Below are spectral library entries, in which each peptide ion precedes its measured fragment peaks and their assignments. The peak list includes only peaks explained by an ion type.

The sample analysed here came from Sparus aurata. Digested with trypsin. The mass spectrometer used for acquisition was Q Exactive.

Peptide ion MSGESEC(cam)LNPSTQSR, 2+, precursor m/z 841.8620
175.118: 14 y1
276.101: 11 b3
675.342: 100 y6
789.382: 30 y7
902.469: 24 y8
1062.500: 16 y9
1191.537: 17 y10
Posterior probability: 0.99